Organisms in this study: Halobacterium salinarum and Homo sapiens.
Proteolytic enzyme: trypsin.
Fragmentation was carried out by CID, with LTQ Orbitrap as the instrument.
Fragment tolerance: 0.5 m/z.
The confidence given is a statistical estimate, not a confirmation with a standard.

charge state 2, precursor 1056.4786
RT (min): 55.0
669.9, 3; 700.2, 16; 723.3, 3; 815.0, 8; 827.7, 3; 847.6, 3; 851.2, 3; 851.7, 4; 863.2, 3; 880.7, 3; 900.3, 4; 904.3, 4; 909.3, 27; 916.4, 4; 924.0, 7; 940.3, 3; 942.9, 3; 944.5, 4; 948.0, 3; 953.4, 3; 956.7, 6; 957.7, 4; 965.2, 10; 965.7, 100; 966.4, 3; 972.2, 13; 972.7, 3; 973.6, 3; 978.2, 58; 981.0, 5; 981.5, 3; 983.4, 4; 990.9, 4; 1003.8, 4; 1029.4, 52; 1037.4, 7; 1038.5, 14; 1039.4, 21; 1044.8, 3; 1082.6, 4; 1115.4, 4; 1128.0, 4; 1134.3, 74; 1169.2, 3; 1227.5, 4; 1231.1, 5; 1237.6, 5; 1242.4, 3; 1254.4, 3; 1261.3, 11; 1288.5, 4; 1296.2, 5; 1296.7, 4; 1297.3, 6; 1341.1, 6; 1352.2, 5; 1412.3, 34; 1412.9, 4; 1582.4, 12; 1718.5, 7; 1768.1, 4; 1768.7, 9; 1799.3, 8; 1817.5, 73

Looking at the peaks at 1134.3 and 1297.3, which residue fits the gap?
A residue mass of 163.1, that of tyrosine (Y), matches the observed gap of 163.0.

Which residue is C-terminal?
Tyrosine (Y).

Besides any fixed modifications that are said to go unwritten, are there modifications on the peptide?
None to report.

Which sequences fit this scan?
DLDWGIDYPGEGGDDLVLY
Chance of being right: 99%
Close rivals: none found

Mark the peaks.
700.2 → b6
815.0 → b7
851.2 → y8
978.2 → b8
1037.4 → y10
1134.3 → y11
1261.3 → b11
1297.3 → y12
1412.3 → y13
1582.4 → y15
1718.5 → b16
1768.7 → y16
1799.3 → b17-18
1817.5 → b17